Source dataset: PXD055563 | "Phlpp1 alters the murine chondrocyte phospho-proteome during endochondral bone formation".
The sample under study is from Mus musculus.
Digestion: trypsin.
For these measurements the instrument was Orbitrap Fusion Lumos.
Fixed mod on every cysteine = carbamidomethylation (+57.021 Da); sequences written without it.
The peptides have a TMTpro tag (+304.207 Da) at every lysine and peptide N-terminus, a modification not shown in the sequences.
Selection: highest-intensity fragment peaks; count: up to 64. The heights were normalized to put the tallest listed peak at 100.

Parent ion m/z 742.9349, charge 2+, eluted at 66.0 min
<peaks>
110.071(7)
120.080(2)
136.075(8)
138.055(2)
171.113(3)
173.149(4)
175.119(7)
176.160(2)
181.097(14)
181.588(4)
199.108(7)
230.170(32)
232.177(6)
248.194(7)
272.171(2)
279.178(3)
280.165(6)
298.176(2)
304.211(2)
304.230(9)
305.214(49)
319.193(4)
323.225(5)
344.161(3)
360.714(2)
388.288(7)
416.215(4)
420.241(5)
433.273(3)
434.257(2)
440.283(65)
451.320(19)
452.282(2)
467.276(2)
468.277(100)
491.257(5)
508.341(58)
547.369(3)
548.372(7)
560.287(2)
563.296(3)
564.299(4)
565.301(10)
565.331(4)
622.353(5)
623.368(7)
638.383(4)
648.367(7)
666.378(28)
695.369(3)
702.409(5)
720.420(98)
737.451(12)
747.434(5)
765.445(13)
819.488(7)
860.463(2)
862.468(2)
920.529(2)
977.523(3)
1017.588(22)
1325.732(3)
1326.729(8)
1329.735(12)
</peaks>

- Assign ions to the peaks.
  Y immonium 136.08; PT-CO internal 171.11; PT-H2O internal 181.10; PT internal 199.11; PTV-H2O internal 280.17; PTV internal 298.18; tag ion 305.21; y4^2 360.71; a1 440.28; y1 451.32; b1 468.28; y2 508.34; b2 565.33; y3 623.37; a3 638.38; b3-H2O 648.37; b3 666.38; y4-H2O 702.41; y4 720.42; a4 737.45; b4-H2O 747.43; b4 765.45; y5 819.49; y6 920.53; b6 977.52; y7 1017.59

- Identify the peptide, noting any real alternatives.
  YPTVPDGK, 0.99

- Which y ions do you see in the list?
  y1, y2, y3, y4, y5, y6 and y7.

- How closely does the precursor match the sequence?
  The calculated m/z equals 742.9339; accordingly, the error equals +1.4 ppm.